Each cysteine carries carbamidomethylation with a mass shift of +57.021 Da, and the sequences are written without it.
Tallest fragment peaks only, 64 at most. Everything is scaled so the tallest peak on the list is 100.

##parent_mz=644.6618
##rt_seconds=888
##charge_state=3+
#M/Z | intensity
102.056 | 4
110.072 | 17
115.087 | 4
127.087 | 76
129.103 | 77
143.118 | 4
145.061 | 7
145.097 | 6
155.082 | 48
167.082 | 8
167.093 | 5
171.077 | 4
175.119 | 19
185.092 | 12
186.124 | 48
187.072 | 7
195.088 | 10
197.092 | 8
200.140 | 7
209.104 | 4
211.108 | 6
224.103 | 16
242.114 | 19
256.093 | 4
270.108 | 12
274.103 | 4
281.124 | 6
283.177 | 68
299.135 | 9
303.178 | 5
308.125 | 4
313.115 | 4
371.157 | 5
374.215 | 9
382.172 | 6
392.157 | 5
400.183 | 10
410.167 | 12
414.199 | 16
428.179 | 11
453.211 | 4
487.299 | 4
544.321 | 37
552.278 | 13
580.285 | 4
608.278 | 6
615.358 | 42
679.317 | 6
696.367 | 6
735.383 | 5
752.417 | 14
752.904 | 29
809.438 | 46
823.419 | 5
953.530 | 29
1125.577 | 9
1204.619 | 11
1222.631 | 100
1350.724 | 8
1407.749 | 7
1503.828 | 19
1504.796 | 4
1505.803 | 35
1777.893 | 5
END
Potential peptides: none found

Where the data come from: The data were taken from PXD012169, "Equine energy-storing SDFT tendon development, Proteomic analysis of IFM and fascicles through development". The sample analysed here came from Equus caballus. Conditions of this sample: material: superficial digital flexor tendon fascicles; time: 0 days (not weight-bearing). The peptides come from proteins digested with trypsin. Measured on Q Exactive.